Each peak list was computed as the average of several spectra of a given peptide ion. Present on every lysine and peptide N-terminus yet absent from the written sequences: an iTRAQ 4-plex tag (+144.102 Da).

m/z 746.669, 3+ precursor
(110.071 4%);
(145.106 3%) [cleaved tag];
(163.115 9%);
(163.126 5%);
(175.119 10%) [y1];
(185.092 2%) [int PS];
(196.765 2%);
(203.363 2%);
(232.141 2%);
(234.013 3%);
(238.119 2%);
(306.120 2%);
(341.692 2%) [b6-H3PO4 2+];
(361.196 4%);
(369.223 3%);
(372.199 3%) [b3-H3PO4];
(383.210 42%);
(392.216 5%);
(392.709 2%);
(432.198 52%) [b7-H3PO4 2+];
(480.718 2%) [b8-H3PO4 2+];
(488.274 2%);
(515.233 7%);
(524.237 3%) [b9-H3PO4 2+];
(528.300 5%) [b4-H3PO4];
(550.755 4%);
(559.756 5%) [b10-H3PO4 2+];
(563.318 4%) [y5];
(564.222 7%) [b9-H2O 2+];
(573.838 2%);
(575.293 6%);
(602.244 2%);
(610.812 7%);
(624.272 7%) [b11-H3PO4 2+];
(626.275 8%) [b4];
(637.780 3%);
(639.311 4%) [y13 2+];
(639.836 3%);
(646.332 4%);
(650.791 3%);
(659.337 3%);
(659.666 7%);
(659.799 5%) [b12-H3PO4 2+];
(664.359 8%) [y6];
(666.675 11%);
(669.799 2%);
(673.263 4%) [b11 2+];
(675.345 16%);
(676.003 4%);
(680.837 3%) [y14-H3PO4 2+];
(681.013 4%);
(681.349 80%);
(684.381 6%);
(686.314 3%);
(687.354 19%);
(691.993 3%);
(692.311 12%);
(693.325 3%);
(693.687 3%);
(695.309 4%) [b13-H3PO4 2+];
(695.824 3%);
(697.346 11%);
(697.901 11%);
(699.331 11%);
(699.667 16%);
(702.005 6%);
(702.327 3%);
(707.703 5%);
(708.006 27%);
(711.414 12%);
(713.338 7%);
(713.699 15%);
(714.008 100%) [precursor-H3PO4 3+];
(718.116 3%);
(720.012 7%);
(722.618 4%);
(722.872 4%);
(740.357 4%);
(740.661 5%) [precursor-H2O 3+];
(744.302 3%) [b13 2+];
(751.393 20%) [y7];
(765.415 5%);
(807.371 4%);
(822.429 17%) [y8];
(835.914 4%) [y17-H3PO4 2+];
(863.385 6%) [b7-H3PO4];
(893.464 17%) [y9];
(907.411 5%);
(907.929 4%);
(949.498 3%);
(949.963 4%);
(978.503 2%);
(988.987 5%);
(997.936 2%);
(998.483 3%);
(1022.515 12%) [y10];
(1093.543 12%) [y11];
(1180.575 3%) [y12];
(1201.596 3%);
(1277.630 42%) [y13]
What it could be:
1) GTS(+79.97)RPGT(+79.97)PSAEAASTSSTLR - medium, 65%
2) GT(+79.97)SRPGT(+79.97)PSAEAASTSSTLR - very low, 30%

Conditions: The biological source of the sample is Mus musculus. The method of fragmentation was HCD.